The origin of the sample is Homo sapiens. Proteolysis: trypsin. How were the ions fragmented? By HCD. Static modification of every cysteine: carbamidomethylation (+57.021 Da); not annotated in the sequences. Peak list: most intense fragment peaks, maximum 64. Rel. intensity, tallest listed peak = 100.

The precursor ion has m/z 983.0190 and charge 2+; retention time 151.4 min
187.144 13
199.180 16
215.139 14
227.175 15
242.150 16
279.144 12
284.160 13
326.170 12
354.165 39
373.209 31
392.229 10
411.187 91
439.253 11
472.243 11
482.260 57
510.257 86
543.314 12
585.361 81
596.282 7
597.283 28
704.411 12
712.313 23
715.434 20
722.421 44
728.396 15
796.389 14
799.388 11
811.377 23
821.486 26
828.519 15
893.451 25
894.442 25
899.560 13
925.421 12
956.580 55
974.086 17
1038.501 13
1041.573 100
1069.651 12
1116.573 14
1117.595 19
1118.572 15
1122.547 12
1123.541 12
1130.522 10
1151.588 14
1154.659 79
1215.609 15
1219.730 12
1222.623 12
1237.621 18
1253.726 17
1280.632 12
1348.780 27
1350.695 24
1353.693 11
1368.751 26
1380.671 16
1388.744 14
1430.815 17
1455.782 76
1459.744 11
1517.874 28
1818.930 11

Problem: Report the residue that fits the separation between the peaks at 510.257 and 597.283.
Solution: The residue matching the gap of 87.026 is serine (S), residue mass 87.032.

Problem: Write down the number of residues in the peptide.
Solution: A total of 18 residues.

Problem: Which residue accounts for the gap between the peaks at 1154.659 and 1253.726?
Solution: Measured gap 99.067 versus residue mass 99.068: a match to valine (V).

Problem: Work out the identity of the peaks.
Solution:
y5 585.361
y6 +H 722.421
y7 +V 821.486
y9 +GY 1041.573
y10 +L 1154.659
y11 +V 1253.726
y12 +D 1368.751
y13 +S 1455.782
y13^2 728.396
b3 +(pyro)-QEL 354.165
b4 +G 411.187
b5 +V 510.257
b6 +S 597.283
b7 +D 712.313
b8 +V 811.377
b13 1380.671
b17 1818.930
y6-H2O 704.411
a3 326.170
a5 482.260
internal LL-CO 199.180
internal LL 227.175
internal PDLL 439.253

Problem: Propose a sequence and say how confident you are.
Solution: (pyro)-QELGVSDVLGYVHPDLLK, 0.99

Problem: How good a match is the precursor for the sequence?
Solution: Referenced to the computed m/z of 983.0200, the error is -1.0 ppm.